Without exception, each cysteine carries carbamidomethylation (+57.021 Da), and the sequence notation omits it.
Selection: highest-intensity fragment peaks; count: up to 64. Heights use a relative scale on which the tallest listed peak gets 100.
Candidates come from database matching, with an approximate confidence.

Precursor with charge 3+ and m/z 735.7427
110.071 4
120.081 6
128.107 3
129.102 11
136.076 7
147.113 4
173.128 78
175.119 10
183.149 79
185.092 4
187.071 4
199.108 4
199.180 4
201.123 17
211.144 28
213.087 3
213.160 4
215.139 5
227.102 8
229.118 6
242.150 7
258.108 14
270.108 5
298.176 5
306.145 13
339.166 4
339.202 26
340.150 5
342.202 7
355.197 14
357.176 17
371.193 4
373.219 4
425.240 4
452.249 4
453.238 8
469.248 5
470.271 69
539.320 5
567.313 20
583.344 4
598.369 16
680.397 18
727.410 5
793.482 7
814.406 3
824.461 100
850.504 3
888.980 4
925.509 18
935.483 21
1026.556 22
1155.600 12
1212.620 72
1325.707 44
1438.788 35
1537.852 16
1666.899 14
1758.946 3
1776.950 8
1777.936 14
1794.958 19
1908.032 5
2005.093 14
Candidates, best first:
- SIPIQEVLLGETTPEKPPTR, very strong, 99%
Modifications: none | Mass error: +0.5 ppm | Bonds covered: 17 of 19
Peak assignments:
110.071 4 n/a
120.081 6 n/a
128.107 3 n/a
129.102 11 n/a
136.076 7 n/a
147.113 4 n/a
173.128 78 a2
175.119 10 y1
183.149 79 int IP-28
185.092 4 n/a
187.071 4 int GE
199.108 4 int TP
199.180 4 n/a
201.123 17 b2
211.144 28 int IP
213.087 3 n/a
213.160 4 int VL
215.139 5 n/a
227.102 8 int PE
229.118 6 int EV
242.150 7 int IQ
258.108 14 int QE
270.108 5 n/a
298.176 5 b3
306.145 13 n/a
339.166 4 int QEV-18
339.202 26 int PIQ
340.150 5 n/a
342.202 7 int EVL
355.197 14 int PEK
357.176 17 int QEV
371.193 4 int IQE
373.219 4 y3
425.240 4 n/a
452.249 4 int PEKP
453.238 8 n/a
469.248 5 n/a
470.271 69 y4
539.320 5 b5
567.313 20 int PIQEV
583.344 4 n/a
598.369 16 y5
680.397 18 int PIQEVL
727.410 5 y6
793.482 7 n/a
814.406 3 n/a
824.461 100 y7
850.504 3 n/a
888.980 4 y16-18^2
925.509 18 y8
935.483 21 n/a
1026.556 22 y9
1155.600 12 y10
1212.620 72 y11
1325.707 44 y12
1438.788 35 y13
1537.852 16 y14
1666.899 14 y15
1758.946 3 n/a
1776.950 8 y16-18
1777.936 14 y16-17
1794.958 19 y16
1908.032 5 y17
2005.093 14 y18

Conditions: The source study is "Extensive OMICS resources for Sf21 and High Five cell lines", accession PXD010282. The study's record names Spodoptera frugiperda and Trichoplusia ni. Conditions of this sample: strain: Sf21; material: cells; extract: tryptic peptides, high pH reversed-phase prefractionated; method: MaxQuant Andromeda peak list, HCD FTMS. The enzyme used for digestion was trypsin. Processing: isotope clusters collapsed and converted to charge 1; other peaks left as measured.